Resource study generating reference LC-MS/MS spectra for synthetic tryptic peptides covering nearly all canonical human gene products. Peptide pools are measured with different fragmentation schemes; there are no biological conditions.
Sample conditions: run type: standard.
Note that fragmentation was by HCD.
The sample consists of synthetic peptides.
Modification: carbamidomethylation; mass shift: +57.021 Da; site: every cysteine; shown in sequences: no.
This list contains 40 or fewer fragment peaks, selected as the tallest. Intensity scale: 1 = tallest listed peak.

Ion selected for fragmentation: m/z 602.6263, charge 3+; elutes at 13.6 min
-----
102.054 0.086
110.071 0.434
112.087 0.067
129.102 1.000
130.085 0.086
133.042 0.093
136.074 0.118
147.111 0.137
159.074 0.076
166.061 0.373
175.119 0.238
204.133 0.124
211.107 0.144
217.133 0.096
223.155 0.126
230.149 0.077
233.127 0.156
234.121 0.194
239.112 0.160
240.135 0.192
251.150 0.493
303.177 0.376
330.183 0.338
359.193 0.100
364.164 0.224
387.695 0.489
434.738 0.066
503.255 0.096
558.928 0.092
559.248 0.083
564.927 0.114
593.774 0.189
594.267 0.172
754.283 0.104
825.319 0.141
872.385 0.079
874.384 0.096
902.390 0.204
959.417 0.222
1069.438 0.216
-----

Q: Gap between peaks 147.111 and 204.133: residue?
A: Measured gap 57.022 versus residue mass 57.021: a match to glycine (G).

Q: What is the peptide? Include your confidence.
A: IHTKEKPFACTECGK
Match confidence: almost certain, 99%

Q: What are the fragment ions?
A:
| m/z | ion |
|---|---|
| 102.054 | Imm-E |
| 110.071 | Imm-H |
| 129.102 | y1-H2O |
| 130.085 | y1-NH3 |
| 133.042 | Imm-C(cam) |
| 147.111 | y1 |
| 204.133 | y2 |
| 223.155 | a2 |
| 251.150 | b2 |
| 359.193 | TKE internal |
| 364.164 | y3 |
| 564.927 | y14+++ |
| 754.283 | y6 |
| 825.319 | y7 |
| 1069.438 | y9 |